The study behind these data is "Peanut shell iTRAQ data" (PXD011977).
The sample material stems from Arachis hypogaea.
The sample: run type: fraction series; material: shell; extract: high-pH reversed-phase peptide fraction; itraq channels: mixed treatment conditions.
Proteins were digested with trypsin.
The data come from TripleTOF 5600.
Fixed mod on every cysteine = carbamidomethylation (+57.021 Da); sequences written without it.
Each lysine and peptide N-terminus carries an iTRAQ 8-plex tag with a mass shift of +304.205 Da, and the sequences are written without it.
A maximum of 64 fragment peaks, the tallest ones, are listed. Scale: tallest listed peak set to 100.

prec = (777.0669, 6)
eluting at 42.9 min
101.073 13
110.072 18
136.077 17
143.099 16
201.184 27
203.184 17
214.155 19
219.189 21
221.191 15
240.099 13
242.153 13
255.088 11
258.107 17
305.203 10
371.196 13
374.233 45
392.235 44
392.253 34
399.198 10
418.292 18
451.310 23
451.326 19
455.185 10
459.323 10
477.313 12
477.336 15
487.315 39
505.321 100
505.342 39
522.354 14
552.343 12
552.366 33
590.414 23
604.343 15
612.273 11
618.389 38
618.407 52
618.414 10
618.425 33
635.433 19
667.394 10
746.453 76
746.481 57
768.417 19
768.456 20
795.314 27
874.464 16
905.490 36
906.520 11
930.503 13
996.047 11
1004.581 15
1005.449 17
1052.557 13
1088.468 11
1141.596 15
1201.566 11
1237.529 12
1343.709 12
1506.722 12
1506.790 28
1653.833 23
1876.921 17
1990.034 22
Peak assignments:
m/z 451.31: y1
m/z 552.37: y2
m/z 667.39: y3
m/z 768.46: y4
m/z 905.49: y5
m/z 1004.58: y6
m/z 1343.71: y9
m/z 1506.79: y10
m/z 874.46: y12++
m/z 1990.03: y14
m/z 505.32: b2
m/z 618.41: b3
m/z 746.48: b4
m/z 1653.83: b13
m/z 1876.92: b31++
m/z 487.32: b2-H2O
m/z 477.34: a2
m/z 590.41: a3
m/z 455.19: internal-HTDT
m/z 110.07: imm. H
m/z 136.08: imm. Y
Peptide call: SLLQIGGGENEHNPLTMSDEQILEQIYTTHVHTDTK [0.90]
Modifications: only the fixed ones
Theoretical neutral mass: 4656.3591 Da
Mass error: -0.3 ppm
Share of listed intensity explained: 38%
Bond coverage: 14 of 35
Residues whose order the peaks leave open: S1-L2, I5-N13, P14-I22, L23-E24, Q25-I26, T28-H30